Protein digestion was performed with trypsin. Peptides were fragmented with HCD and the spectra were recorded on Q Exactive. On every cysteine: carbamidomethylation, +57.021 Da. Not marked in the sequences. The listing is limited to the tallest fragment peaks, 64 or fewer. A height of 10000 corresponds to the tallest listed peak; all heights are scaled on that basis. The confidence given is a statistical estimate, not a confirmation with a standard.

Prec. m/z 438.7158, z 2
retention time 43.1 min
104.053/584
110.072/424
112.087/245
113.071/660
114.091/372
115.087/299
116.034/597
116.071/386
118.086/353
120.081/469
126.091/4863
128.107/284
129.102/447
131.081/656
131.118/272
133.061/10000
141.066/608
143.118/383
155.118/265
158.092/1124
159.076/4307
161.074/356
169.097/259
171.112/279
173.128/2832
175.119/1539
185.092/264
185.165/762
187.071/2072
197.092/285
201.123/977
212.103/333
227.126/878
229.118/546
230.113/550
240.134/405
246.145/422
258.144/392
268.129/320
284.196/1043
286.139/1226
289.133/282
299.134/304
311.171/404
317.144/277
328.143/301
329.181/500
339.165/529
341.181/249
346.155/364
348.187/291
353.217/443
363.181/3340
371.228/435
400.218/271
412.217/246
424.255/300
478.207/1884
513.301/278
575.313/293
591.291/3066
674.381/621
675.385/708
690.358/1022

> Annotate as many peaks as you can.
{"a2": 159.076, "y3": 363.181, "y5": 591.291, "b2": 187.071, "y4": 478.207, "y1": 175.119, "b3": 286.139, "y1-NH3": 158.092, "internal-AVI": 284.196, "y6": 690.358, "immonium M": 104.053, "a3": 258.144, "y3-NH3": 346.155, "b3-H2O": 268.129, "y2-NH3": 289.133, "immonium R-NH3": 112.087}

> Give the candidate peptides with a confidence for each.
  DAVIDGMR (secure, 99%)

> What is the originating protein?
Bm2855, isoform a (Bm2855, A0A0J9XKN9), residues 222 to 229.

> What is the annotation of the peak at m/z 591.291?
The ion at m/z 591.291 is y5, corresponding to the last 5 residues (IDGMR), charge 1+.